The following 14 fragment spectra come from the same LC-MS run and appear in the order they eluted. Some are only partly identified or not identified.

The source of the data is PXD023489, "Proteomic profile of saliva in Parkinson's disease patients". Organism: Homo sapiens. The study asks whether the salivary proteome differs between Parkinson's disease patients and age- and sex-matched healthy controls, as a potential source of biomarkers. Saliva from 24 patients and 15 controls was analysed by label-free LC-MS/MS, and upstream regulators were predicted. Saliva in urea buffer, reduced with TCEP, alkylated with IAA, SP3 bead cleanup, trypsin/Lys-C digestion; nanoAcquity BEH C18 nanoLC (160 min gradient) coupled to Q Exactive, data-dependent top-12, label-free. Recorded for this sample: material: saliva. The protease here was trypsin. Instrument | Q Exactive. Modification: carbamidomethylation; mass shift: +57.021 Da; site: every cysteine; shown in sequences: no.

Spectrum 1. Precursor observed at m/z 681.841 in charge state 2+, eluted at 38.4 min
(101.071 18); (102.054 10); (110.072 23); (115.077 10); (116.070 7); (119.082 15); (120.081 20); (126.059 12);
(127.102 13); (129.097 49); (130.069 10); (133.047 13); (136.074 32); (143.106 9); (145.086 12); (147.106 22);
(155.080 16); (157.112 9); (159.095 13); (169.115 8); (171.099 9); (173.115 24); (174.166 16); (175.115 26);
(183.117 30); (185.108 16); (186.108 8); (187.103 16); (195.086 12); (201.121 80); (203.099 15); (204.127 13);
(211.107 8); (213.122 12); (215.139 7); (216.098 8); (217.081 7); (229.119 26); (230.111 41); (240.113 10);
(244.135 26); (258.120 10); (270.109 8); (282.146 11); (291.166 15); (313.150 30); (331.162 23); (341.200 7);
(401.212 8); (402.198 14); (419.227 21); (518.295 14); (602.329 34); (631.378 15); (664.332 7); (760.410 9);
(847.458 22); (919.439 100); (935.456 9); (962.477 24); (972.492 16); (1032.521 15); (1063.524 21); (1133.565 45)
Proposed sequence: TQTLPNAAYNNR
Chance of being right: 0.65
Not ruled out: something unlisted, probability 0.35
Assigned peaks:
mz,ion
919.439,y8
1032.521,y9
1133.565,y10
230.111,b2
331.162,b3
313.150,b3-18
101.071,Imm-Q
136.074,Imm-Y

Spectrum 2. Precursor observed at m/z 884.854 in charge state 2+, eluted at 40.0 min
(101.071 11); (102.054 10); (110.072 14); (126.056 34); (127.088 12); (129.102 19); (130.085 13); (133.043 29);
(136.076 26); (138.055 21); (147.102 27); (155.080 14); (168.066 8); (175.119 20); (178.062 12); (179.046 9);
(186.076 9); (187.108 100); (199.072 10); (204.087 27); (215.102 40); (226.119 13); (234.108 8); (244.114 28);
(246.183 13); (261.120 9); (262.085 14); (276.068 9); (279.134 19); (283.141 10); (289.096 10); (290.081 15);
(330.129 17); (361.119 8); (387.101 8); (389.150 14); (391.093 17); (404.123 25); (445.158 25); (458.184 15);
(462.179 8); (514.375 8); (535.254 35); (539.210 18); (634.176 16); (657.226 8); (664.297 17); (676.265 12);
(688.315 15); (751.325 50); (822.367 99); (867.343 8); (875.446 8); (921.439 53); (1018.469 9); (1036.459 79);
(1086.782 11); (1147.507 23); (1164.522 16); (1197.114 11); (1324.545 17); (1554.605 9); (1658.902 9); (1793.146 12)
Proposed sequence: DVDDCQDVASECEVK
Chance of being right: 0.99
Assigned peaks:
mz,ion
246.183,y2
535.254,y4
664.297,y5
751.325,y6
822.367,y7
921.439,y8
1036.459,y9
1164.522,y10
1324.545,y11
1554.605,y13
215.102,b2
330.129,b3
445.158,b4
129.102,y1-18
130.085,y1-17
1147.507,y10-17
187.108,a2
262.085,int(EC-28)
289.096,int(CQ)
290.081,int(EC)
389.150,int(CEV)
391.093,int(DDC)
404.123,int(DCQ)
101.071,Imm-Q
102.054,Imm-E
133.043,Imm-C(cam)

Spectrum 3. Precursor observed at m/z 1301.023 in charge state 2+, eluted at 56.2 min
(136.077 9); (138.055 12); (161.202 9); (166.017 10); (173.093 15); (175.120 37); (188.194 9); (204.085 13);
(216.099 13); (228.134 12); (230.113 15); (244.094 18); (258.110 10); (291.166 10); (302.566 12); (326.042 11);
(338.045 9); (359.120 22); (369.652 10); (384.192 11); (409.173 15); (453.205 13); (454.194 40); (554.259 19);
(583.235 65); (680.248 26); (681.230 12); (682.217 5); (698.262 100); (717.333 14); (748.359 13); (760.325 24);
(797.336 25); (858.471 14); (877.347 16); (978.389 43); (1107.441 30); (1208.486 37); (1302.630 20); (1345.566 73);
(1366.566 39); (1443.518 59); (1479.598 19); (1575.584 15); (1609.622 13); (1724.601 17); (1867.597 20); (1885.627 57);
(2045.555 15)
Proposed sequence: TATQSNICDEDSATETCYTYDR
Chance of being right: 0.90
Assigned peaks:
mz,ion
175.120,y1
453.205,y3
554.259,y4
717.333,y5
877.347,y6
978.389,y7
1107.441,y8
1208.486,y9
1366.566,y11
173.093,b2
384.192,b4-18
136.077,Imm-Y

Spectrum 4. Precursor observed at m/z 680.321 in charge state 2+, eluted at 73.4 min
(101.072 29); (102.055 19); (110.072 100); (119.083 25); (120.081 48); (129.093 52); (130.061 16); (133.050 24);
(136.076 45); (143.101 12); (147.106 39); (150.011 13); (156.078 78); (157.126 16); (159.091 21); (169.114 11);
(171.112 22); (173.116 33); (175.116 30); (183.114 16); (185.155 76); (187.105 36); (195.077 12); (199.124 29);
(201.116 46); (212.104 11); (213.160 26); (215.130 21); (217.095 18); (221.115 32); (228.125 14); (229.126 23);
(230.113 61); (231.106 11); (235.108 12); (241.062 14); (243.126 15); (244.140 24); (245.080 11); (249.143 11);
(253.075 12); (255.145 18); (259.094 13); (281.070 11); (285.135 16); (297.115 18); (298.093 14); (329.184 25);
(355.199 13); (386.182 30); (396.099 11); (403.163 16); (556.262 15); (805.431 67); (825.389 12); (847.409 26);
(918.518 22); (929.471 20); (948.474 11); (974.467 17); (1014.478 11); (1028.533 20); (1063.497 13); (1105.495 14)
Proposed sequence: TFHFNTVEEVH
Chance of being right: 0.98
Assigned peaks:
mz,ion
156.078,y1
255.145,y2
974.467,y8
556.262,y9(2+)
386.182,b3
847.409,b7
1105.495,b9
102.055,Imm-E
110.072,Imm-H
120.081,Imm-F

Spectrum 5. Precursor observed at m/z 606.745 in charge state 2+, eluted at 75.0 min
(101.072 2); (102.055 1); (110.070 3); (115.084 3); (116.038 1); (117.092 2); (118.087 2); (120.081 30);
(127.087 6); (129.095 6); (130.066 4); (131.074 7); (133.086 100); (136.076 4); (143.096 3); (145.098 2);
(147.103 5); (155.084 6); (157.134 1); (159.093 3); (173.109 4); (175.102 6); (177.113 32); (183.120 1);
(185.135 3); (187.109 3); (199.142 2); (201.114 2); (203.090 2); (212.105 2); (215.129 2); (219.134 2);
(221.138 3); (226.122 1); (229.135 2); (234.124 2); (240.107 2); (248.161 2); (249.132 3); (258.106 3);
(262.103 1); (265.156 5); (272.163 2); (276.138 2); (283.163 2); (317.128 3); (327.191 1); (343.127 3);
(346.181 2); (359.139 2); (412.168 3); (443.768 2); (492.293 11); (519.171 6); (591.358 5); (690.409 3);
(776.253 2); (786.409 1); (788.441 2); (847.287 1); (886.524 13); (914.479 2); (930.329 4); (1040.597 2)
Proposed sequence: CPTCPCATFV
Chance of being right: 0.90
Assigned peaks:
mz,ion
118.087,y1
265.156,y2
359.139,b3
519.171,b4
776.253,b6
847.287,b7
930.329,b8-18
120.081,Imm-F

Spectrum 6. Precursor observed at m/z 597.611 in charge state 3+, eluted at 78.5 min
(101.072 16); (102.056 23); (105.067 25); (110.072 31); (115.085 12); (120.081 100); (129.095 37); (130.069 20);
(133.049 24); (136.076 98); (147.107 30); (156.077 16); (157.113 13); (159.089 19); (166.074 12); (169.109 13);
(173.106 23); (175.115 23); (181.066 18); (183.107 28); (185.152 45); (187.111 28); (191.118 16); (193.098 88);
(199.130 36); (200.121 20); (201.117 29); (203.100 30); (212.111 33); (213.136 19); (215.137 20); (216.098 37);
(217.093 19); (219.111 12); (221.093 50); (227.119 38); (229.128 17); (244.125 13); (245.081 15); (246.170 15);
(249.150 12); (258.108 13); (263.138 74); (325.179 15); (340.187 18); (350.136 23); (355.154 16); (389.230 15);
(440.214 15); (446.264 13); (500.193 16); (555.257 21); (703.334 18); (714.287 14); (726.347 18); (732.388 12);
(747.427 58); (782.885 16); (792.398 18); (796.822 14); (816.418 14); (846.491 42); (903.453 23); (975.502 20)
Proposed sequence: THTCPPCPAPELLGGPS
Chance of being right: 0.45
Not ruled out: something unlisted, probability 0.55
Assigned peaks:
mz,ion
203.100,y2
500.193,b4
102.056,Imm-E
110.072,Imm-H

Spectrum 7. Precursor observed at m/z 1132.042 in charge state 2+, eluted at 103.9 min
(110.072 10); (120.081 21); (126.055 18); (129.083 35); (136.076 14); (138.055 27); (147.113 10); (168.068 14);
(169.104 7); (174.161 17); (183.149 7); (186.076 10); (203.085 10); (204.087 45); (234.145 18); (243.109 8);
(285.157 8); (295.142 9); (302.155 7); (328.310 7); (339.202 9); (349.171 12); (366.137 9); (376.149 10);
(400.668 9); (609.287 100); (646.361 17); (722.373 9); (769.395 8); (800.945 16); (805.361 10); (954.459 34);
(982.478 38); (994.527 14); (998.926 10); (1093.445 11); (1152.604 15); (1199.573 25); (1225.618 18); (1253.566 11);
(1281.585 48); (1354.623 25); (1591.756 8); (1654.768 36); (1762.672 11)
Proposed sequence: MAVNQEVSDHGLPYLPYDSK
Chance of being right: 0.90
Assigned peaks:
mz,ion
147.113,y1
234.145,y2
349.171,y3
609.287,y5
722.373,y6
982.478,y8
1152.604,y10
203.085,b2
302.155,b3
1281.585,b12
1654.768,b15
243.109,int(NQ)
285.157,int(AVN)
376.149,int(PYD)
110.072,Imm-H
136.076,Imm-Y

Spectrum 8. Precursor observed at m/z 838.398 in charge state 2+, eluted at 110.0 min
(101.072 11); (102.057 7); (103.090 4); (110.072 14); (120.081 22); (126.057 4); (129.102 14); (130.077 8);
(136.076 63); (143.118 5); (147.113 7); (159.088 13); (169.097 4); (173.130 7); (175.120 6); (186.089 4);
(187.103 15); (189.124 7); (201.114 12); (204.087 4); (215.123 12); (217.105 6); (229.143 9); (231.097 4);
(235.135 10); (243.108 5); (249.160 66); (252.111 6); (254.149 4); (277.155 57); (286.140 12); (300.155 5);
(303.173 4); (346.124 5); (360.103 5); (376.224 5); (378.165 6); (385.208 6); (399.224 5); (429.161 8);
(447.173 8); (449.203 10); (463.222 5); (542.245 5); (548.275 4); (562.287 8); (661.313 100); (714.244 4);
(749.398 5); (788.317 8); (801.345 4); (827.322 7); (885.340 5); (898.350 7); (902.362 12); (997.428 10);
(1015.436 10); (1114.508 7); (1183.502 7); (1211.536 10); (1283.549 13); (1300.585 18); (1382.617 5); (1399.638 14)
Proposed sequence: IYVDAVINHMCGNAV
Chance of being right: 0.99
Assigned peaks:
mz,ion
189.124,y2
788.317,y7
902.362,y8
1015.436,y9
1114.508,y10
1300.585,y12
1399.638,y13
277.155,b2
376.224,b3
562.287,b5
286.140,y3-17
885.340,y8-17
1283.549,y12-17
1382.617,y13-17
249.160,a2
186.089,int(NA)
243.108,int(GNA)
252.111,int(NH)
378.165,int(YVD)
385.208,int(VDAV)
399.224,int(DAVI)
449.203,int(YVDA)
110.072,Imm-H
136.076,Imm-Y

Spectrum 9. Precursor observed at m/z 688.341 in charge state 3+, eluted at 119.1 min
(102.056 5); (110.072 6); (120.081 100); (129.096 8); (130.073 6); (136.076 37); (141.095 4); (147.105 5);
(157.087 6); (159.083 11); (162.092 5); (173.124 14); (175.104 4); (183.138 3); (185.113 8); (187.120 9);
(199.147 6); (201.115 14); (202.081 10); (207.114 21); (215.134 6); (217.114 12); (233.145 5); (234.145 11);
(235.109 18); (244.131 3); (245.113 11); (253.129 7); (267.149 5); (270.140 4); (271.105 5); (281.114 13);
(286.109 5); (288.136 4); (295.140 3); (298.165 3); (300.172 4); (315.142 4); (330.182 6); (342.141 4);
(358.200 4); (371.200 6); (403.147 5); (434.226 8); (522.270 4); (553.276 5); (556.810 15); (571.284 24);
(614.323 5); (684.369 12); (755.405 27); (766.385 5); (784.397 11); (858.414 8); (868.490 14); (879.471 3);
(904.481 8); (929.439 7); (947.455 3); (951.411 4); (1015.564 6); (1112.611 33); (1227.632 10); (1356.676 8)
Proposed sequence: FSISNSAEDPFIAIHAESK
Chance of being right: 0.99
Assigned peaks:
mz,ion
234.145,y2
434.226,y4
571.284,y5
684.369,y6
755.405,y7
868.490,y8
1015.564,y9
1112.611,y10
556.810,y10(2+)
1227.632,y11
614.323,y11(2+)
1356.676,y12
858.414,y16(2+)
235.109,b2
951.411,b9
553.276,y5-18
330.182,b3-18
207.114,a2
202.081,int(SN)
403.147,int(SAED)
102.056,Imm-E
110.072,Imm-H
120.081,Imm-F

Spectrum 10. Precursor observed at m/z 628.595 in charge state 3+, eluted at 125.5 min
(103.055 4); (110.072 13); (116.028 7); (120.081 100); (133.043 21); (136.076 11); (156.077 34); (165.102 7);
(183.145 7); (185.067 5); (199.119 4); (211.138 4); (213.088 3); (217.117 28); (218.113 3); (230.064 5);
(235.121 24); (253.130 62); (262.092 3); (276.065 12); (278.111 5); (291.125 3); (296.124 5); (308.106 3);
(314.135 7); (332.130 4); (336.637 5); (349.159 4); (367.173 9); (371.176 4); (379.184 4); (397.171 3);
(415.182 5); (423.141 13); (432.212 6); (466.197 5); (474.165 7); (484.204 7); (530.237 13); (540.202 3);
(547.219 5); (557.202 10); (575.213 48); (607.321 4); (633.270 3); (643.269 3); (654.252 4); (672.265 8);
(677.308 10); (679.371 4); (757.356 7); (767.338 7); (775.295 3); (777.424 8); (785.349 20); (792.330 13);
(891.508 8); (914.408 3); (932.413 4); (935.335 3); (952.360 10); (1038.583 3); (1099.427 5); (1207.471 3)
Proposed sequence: TPDTCPLFCDFYNPH
Chance of being right: 0.98
Assigned peaks:
mz,ion
156.077,y1
253.130,y2
367.173,y3
530.237,y4
677.308,y5
792.330,y6
952.360,y7
1099.427,y8
314.135,b3
415.182,b4
575.213,b5
672.265,b6
785.349,b7
932.413,b8
1207.471,b10
235.121,y2-18
349.159,y3-18
935.335,y7-17
296.124,b3-18
397.171,b4-18
557.202,b5-18
654.252,b6-18
767.338,b7-18
914.408,b8-18
547.219,a5
757.356,a7
213.088,int(PD)
276.065,int(CD)
308.106,int(FC)
371.176,int(CPL)
474.165,int(PDTC)
633.270,int(PLFCD)
110.072,Imm-H
120.081,Imm-F
133.043,Imm-C(cam)
136.076,Imm-Y

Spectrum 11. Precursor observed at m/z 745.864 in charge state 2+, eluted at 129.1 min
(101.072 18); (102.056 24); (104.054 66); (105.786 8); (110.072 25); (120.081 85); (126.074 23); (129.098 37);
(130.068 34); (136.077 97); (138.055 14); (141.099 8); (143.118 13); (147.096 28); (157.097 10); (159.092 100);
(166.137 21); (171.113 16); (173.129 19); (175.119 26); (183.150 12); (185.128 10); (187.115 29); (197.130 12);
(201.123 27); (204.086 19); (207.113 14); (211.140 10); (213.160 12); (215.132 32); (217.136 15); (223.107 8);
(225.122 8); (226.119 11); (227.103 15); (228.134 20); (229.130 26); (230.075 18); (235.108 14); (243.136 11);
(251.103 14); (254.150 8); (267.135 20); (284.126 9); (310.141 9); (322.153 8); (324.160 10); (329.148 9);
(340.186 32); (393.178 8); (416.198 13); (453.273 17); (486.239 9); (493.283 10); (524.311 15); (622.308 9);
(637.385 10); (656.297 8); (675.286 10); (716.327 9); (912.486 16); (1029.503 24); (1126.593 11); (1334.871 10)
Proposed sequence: IPELLASGMVDNMT
Chance of being right: 0.80
Not ruled out: something unlisted, probability 0.20
Assigned peaks:
mz,ion
251.103,y2
340.186,b3
453.273,b4
637.385,b6
912.486,b9
1126.593,b11
102.056,y1-18
183.150,a2
104.054,Imm-M

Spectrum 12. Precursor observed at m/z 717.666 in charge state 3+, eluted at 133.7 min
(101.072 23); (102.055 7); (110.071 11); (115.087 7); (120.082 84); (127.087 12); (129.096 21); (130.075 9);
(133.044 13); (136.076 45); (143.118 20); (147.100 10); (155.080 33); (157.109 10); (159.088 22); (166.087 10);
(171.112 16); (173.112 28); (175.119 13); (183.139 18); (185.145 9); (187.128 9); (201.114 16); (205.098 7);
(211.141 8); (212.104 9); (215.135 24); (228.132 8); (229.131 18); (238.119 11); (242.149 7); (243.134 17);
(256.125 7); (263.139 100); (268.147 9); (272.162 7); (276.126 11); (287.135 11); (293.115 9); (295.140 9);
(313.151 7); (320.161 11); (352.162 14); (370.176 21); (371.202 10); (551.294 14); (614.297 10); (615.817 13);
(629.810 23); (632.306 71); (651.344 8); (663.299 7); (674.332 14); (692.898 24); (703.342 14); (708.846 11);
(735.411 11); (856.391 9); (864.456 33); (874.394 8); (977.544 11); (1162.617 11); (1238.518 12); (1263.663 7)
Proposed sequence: LEQYEGPGFCGPLAPGTGGPF
Chance of being right: 0.90
Assigned peaks:
mz,ion
166.087,y1
263.139,y2
320.161,y3
632.306,y7
703.342,y8
243.134,b2
663.299,b5
874.394,b8
1238.518,b11
614.297,y7-18
856.391,b8-18
212.104,int(GPG)
313.151,int(PGTG)
101.072,Imm-Q
102.055,Imm-E
120.082,Imm-F
133.044,Imm-C(cam)
136.076,Imm-Y

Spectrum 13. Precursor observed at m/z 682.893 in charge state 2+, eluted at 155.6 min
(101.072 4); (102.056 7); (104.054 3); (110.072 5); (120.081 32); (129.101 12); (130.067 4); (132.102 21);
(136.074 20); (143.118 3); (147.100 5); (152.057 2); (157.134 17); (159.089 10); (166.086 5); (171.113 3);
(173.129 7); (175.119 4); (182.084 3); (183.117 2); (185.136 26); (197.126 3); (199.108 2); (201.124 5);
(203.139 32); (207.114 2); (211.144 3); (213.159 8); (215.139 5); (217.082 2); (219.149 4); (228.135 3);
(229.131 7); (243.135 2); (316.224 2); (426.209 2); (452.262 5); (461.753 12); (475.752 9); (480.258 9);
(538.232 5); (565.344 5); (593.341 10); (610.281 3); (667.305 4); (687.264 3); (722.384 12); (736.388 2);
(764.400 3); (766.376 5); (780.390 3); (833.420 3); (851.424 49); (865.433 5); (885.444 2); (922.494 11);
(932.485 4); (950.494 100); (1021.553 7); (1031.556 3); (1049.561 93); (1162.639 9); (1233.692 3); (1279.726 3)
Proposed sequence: ALTGHLEEVVLAL
Chance of being right: 0.99
Assigned peaks:
mz,ion
132.102,y1
203.139,y2
316.224,y3
480.258,b5
593.341,b6
722.384,b7
851.424,b8
950.494,b9
475.752,b9(2+)
1049.561,b10
1162.639,b11
1233.692,b12
833.420,b8-18
932.485,b9-18
1031.556,b10-18
157.134,a2
452.262,a5
565.344,a6
922.494,a9
213.159,int(VL)
215.139,int(LT)
243.135,int(LE)
102.056,Imm-E
110.072,Imm-H

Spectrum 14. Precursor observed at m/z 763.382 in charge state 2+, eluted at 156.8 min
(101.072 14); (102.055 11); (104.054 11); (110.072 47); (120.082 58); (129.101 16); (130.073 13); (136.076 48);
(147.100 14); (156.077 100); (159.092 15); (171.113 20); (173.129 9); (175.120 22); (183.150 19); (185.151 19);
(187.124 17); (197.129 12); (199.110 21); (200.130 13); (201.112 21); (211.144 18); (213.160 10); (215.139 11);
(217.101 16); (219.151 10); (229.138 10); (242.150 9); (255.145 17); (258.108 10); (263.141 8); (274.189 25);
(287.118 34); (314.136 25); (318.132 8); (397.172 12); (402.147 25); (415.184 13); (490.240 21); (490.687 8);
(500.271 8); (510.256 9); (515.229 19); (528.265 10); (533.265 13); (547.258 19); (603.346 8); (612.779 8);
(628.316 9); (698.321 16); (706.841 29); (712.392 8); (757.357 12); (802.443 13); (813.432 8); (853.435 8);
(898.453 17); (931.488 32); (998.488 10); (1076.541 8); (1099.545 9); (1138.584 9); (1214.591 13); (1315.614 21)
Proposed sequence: LPTDTLQELLDMH
Chance of being right: 0.99
Assigned peaks:
mz,ion
156.077,y1
287.118,y2
402.147,y3
515.229,y4
628.316,y5
757.357,y6
1099.545,y9
1315.614,y11
706.841,y12(2+)
211.144,b2
528.265,b5
898.453,b8
698.321,y12-17(2+)
510.256,b5-18
183.150,a2
500.271,a5
314.136,int(PTD)
318.132,int(TDT)
415.184,int(PTDT)
101.072,Imm-Q
102.055,Imm-E
104.054,Imm-M
110.072,Imm-H